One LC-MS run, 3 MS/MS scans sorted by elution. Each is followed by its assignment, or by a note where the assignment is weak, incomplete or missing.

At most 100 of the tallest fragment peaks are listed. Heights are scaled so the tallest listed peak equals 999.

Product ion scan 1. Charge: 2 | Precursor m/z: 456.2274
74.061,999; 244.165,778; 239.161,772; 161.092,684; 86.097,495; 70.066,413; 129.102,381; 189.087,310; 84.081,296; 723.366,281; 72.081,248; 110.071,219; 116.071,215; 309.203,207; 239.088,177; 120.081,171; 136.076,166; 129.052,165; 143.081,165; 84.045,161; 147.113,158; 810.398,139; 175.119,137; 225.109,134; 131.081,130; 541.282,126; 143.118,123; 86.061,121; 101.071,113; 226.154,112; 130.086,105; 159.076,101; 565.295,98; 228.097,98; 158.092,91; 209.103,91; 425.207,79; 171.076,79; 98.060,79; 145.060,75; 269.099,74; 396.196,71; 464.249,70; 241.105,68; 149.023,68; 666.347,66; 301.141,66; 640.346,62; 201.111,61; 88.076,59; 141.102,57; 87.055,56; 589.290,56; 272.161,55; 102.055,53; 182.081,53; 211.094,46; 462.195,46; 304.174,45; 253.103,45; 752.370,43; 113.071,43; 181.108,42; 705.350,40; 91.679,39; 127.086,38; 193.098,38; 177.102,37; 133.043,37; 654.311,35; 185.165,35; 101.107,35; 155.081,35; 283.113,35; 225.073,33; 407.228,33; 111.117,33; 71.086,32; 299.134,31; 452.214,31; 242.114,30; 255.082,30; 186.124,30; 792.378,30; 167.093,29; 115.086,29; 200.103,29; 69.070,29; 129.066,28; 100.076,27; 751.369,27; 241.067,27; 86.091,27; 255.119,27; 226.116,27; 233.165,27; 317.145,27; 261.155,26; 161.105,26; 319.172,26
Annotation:
- y1, 147.11
- y2, 244.17
- y3, 407.23
- y4, 464.25
- y5, 565.30
- y6, 666.35
- y7, 723.37
- y8, 810.40
- b2, 189.09
- y1-18, 129.10
- y1-17, 130.09
- y2-18, 226.15
- y7-18, 705.35
- b2-18, 171.08
- b3-18, 228.10
- a1, 74.06
- a2, 161.09
- internal GTTG, 317.15
- imm. P, 70.07
- imm. K-17, 84.08
- imm. K, 101.11
- imm. Y, 136.08
Best hit: TSGTTGYPK
P(correct): 0.99
Other possibilities: none found
Elemental formula: C39H62N10O15
Specificity: one end was not made by the enzyme
Order not fixed by the main ion series: none

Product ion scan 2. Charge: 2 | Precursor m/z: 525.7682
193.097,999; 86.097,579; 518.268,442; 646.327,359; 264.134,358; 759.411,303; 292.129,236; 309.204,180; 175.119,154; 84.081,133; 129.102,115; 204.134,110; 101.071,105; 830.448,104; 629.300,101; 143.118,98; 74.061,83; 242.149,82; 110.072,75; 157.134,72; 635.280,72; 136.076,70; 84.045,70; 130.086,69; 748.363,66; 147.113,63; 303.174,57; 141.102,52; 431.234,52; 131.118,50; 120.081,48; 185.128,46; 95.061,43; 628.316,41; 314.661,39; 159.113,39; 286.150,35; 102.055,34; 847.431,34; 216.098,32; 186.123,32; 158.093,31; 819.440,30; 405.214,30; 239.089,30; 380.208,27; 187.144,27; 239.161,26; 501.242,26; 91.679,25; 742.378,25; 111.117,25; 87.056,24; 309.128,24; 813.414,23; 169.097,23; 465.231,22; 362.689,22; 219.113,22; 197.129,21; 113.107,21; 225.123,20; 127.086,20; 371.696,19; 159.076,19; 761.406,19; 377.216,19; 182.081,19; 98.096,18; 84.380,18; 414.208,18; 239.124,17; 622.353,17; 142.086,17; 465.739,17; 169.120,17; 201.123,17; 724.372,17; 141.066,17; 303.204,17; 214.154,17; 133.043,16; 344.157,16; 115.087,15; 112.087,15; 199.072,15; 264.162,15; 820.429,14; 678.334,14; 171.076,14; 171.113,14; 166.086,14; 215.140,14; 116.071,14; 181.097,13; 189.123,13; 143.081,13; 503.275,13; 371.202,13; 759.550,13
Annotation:
- y1, 175.12
- y2, 303.17
- y3, 431.23
- y4, 518.27
- y5, 646.33
- y6, 759.41
- y6(2+), 380.21
- y7, 830.45
- b2, 292.13
- b3, 405.21
- b6, 748.36
- y1-17, 158.09
- y2-17, 286.15
- y3-17, 414.21
- y4-17, 501.24
- y5-18, 628.32
- y5-17, 629.30
- y5-18(2+), 314.66
- y6-17, 742.38
- y6-18(2+), 371.20
- y6-17(2+), 371.70
- y7-17, 813.41
- a1, 193.10
- a2, 264.13
- a3, 377.22
- internal AL-28, 157.13
- internal AL, 185.13
- internal LQ-28, 214.15
- internal QS, 216.10
- internal LQ, 242.15
- internal QSQ, 344.16
- imm. Q-17, 84.05
- imm. L/I, 86.10
- imm. Q, 101.07
- imm. R-17, 112.09
- imm. Y, 136.08
Best hit: (+57.02)-YALQSQQR
P(correct): 0.90
Other possibilities: none found
Elemental formula: C44H71N15O15
Order not fixed by the main ion series: none

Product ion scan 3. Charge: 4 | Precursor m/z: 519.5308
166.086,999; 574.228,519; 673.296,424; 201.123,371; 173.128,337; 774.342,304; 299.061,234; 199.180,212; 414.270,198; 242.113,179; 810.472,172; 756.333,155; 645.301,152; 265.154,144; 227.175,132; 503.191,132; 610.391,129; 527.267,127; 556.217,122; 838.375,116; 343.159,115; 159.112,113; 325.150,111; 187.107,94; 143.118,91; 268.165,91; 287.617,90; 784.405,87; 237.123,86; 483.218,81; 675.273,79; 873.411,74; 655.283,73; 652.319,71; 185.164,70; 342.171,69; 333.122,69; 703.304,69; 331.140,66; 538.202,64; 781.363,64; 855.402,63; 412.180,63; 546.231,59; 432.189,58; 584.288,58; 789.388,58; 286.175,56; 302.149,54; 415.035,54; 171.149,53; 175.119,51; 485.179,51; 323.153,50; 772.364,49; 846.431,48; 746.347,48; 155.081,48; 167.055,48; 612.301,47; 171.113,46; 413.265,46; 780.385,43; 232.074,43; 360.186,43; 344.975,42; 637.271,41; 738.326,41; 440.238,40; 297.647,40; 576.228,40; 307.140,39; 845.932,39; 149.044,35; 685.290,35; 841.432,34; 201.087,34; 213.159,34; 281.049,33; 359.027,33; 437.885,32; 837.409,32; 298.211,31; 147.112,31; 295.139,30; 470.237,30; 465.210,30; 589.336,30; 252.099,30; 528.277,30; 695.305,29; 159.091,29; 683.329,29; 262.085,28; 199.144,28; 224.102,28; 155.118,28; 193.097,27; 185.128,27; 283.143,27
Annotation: no ion series assigned
Best hit: unidentified

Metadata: Recorded for this sample: genotype: wild type; material: liver. Enzymatic digestion was performed using trypsin. Precursor fragmentation: HCD.